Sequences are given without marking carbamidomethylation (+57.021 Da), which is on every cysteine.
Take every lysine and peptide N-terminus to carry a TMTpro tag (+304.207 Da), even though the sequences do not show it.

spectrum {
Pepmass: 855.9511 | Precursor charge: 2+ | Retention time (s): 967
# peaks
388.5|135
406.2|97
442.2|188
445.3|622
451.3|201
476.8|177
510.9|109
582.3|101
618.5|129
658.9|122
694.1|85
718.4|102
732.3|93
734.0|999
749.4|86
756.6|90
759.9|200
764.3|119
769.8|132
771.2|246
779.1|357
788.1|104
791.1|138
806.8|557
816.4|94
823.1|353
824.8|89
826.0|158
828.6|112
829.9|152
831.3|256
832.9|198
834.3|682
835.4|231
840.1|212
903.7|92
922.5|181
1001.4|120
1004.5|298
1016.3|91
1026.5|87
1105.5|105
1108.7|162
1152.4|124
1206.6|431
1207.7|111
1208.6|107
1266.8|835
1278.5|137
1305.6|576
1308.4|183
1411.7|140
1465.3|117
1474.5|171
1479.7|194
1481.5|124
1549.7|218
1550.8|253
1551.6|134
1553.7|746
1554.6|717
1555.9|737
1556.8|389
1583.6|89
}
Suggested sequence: TVTTGASTGADVNGR, probability 0.99
Mods: only the fixed ones
Precursor error: +0.4 ppm
Bond coverage: 8 of 14
Species: Mus musculus
Cleavage: one end was not made by the enzyme
Interpreted peaks: b1 = 406.2, y4 = 445.3, b5 = 764.3, b7 = 922.5, y11 = 1004.5, y12 = 1105.5, y13 = 1206.6, y13 13C = 1207.7, b11 = 1266.8, y14 = 1305.6, b13 = 1479.7

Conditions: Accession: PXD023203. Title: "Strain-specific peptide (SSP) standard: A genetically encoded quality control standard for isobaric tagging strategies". The sample was taken from Mus musculus. Sample conditions: material: liver; mixed channels: liver from 8 mouse strains (129S1/SvImJ, A/J, C57BL/6J, CAST/EiJ, NOD/ShiLtJ, NZO/HlLtJ, PWK/PhJ, WSB/EiJ). Digestion protease: trypsin. These are CID spectra acquired on Orbitrap Eclipse. Fragments were measured at unit resolution, so match them within 0.5 m/z.